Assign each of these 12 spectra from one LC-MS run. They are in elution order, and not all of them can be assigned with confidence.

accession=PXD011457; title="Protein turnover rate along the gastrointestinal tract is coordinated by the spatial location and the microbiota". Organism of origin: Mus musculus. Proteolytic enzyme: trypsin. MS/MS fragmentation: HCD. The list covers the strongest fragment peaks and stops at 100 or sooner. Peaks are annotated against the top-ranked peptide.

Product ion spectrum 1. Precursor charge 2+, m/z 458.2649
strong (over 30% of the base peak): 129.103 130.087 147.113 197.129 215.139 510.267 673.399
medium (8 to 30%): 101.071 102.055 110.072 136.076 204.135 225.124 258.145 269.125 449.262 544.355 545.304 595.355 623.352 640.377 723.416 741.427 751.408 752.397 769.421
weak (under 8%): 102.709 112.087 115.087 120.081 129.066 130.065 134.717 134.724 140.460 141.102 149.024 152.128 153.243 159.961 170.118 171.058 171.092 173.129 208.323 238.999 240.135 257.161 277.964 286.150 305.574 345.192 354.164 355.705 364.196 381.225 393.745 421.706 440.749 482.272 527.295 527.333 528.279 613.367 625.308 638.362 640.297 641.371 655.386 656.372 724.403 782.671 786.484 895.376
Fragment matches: none
Candidate sequences: no peptide assigned
Neutral mass: 914.515 Da

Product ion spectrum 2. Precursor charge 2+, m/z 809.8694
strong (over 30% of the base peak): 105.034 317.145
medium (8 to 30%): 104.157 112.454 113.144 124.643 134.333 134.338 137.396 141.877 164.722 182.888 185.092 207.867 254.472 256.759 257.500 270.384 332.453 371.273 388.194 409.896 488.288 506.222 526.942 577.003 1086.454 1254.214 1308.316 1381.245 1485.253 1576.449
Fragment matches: none
Candidate sequences: no peptide assigned
Neutral mass: 1617.724 Da

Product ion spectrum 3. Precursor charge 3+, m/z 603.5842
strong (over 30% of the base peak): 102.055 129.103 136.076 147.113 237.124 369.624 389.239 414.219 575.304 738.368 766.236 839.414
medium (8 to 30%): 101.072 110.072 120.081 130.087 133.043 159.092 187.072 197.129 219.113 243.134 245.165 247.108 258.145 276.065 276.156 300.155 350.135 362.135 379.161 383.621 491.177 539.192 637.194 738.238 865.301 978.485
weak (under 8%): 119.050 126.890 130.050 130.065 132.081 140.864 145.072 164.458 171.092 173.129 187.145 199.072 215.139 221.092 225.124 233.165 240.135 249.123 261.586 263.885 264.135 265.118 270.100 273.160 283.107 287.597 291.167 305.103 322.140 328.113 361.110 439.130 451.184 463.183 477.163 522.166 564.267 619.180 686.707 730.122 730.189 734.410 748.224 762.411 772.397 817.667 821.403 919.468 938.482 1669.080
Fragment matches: none
Candidate sequences: no confident match
Neutral mass: 1807.731 Da

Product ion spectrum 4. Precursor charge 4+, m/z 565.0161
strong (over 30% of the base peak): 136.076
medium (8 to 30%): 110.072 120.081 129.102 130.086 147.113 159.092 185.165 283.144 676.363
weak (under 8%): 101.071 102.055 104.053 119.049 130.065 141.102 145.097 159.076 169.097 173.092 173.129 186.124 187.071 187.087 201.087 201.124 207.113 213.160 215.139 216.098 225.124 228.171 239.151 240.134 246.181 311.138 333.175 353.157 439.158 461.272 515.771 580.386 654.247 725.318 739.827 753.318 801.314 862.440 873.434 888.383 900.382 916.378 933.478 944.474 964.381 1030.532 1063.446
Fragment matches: none
Candidate sequences: unknown
Neutral mass: 2256.035 Da

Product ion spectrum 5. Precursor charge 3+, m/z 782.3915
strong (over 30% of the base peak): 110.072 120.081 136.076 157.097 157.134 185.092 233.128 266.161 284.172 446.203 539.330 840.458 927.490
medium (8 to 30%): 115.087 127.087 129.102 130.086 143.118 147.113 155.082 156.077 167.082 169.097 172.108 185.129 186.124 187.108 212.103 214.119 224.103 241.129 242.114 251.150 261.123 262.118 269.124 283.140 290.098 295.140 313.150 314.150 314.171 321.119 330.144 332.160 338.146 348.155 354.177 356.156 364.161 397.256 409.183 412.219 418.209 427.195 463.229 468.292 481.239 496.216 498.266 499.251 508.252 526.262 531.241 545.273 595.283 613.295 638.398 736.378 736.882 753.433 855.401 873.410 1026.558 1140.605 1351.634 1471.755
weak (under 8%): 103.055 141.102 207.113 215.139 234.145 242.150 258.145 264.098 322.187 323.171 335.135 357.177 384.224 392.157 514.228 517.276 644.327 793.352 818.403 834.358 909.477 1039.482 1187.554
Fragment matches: none
Candidate sequences: no reliable match
Neutral mass: 2344.153 Da

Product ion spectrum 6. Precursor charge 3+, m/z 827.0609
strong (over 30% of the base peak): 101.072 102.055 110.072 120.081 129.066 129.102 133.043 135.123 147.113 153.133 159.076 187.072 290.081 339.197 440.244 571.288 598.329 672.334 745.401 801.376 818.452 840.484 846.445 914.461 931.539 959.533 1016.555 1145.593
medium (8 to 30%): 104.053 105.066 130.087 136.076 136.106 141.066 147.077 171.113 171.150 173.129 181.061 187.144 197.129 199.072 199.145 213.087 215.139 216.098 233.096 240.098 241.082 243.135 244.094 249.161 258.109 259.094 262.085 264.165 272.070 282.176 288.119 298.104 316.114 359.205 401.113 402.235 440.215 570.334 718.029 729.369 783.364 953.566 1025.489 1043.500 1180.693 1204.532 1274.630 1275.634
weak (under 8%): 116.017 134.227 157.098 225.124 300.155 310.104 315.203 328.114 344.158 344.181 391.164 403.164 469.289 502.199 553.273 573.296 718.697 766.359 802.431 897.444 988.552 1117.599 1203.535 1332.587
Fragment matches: none
Candidate sequences: not identified
Neutral mass: 2478.161 Da

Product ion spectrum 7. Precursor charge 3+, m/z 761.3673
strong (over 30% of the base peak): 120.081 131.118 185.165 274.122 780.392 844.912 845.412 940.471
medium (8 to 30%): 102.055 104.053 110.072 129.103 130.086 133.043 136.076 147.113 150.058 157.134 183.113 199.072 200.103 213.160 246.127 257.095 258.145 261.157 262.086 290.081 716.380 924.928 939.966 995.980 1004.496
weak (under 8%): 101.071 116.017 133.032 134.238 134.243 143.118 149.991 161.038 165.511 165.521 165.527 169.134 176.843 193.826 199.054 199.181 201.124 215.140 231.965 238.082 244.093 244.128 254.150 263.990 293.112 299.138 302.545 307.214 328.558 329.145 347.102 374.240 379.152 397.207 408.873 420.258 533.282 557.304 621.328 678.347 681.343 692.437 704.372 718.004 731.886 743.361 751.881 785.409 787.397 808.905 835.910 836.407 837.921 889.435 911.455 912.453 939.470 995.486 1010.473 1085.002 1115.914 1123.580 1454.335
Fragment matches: none
Candidate sequences: not identified
Neutral mass: 2281.080 Da

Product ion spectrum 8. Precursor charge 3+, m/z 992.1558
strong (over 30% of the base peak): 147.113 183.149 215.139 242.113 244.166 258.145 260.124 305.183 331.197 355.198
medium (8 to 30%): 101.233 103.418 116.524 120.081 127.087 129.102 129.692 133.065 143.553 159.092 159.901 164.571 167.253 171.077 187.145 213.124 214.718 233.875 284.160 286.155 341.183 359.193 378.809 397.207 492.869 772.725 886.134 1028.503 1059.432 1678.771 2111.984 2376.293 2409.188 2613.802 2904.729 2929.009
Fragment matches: none
Candidate sequences: unknown
Neutral mass: 2973.446 Da

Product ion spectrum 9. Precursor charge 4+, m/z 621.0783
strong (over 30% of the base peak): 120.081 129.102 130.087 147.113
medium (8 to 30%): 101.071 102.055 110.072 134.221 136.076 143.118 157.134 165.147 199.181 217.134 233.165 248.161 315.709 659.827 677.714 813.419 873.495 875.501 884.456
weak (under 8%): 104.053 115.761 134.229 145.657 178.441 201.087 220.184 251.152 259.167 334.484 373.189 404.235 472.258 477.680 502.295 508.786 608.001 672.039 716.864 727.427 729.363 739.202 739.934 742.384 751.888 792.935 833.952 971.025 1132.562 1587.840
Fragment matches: none
Candidate sequences: unknown
Neutral mass: 2480.284 Da

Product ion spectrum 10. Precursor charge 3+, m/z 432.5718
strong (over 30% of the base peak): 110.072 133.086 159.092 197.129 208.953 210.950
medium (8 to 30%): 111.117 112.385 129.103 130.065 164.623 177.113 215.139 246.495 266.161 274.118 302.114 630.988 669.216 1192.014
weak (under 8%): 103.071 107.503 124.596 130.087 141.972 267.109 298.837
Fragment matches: none
Candidate sequences: not identified
Neutral mass: 1294.694 Da

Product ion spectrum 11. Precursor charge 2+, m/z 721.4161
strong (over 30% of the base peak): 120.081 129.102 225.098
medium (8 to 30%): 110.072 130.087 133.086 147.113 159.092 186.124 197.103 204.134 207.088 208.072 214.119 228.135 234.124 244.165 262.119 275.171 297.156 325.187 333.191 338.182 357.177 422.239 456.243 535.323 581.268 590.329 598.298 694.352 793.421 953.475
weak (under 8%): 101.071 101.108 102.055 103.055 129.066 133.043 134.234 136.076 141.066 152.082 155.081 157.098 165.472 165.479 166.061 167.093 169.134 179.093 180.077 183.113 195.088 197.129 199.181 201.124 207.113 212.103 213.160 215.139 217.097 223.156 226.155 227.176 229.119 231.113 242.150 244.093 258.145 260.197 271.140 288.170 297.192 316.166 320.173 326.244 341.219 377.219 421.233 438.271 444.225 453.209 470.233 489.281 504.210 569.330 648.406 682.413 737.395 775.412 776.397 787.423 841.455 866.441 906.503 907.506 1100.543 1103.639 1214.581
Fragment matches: y1 +K (147.113); y2 +G (204.134); y3 +A (275.171); y4 +F (422.239); y5 +I (535.323); y6 +L (648.406); y10 (1103.639); b2 +SH (225.098); b3 +I (338.182); b4 +D (453.209); b5 +Q (581.268); b6 +L (694.352); b7 +V (793.421); b8 +L (906.503); y1-H2O (129.102); y1-NH3 (130.087); y2-H2O (186.124); y3-NH3 (258.145); b2-H2O (207.088); b3-H2O (320.173); b7-H2O (775.412); b7-NH3 (776.397); a2 (197.103); int(LI-CO) (199.181); int(ID-CO) (201.124); int(LV) (213.160); int(LI) (227.176); int(ID) (229.119); int(QL) (242.150); int(DQ) (244.093); int(LVL) (326.244); int(QLV) (341.219); int(IDQ) (357.177); int(DQLV) (456.243); immonium Q (101.071); immonium K (101.108); immonium H (110.072); immonium F (120.081); b8 M+1 (907.506)
Candidate sequences:
  SHIDQLVLIFAGK selected as M+1 | probable
Calculated mass: 1439.8136 Da
Explained intensity: 59%
Neutral mass: 1440.818 Da (M+1 peak)
Stretches of unproven order: S1-H2
Apparently also in the isolation window: AGVNFSEFTGVWK, charge 2, m/z 721.36; its peaks: b2 (129.066); b3 (228.135); y2 (333.191); y4 (489.281); y5 (590.329); y6 (737.395); y7 (866.441); y8 (953.475); y9 (1100.543); y10 (1214.581)

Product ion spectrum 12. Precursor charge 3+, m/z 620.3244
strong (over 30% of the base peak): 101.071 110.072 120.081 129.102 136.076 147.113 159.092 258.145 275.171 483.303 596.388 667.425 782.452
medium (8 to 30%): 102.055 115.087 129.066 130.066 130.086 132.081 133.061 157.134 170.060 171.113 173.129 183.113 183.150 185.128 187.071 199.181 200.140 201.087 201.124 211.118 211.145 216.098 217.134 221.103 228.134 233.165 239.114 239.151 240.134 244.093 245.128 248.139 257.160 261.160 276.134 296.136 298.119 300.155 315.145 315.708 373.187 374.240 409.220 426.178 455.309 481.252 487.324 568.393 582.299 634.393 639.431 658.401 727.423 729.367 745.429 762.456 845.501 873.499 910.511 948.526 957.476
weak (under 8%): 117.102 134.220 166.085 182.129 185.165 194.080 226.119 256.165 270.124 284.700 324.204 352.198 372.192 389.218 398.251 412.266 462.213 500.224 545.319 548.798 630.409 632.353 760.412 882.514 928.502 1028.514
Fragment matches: none
Candidate sequences: unassigned
Neutral mass: 1857.951 Da